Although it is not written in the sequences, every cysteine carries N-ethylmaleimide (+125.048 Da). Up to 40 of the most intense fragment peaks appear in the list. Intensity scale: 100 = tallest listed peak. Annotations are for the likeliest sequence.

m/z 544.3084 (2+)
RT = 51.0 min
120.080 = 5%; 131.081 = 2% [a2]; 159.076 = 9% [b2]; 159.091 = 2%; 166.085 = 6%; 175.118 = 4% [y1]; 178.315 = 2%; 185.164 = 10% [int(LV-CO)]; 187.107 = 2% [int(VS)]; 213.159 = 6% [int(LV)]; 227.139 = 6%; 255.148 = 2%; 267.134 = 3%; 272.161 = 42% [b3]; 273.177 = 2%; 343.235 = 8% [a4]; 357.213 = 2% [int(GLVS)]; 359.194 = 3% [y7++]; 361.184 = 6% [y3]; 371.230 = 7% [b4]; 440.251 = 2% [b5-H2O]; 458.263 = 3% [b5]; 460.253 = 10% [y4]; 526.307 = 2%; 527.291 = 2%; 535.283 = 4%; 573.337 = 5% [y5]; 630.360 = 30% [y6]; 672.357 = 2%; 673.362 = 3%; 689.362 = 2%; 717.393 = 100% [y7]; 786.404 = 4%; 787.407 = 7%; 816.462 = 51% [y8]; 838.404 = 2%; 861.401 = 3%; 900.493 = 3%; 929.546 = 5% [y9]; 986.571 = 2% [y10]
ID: TGLVSGIVGER
Chance of being right: 0.99
Mods: none
Explained intensity: 83%
Measured neutral mass: 1086.602 Da
Order not fixed by the main ion series: G9-E10

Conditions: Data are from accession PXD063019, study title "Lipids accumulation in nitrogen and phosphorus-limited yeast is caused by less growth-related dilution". Species in the dataset: Yarrowia lipolytica and Rhodotorula toruloides. The sample: strain: IFO0880; material: cells; method: label-free data-dependent acquisition, Orbitrap Fusion Lumos. Peptides were produced with trypsin as the protease. MS2 fragmentation method: HCD.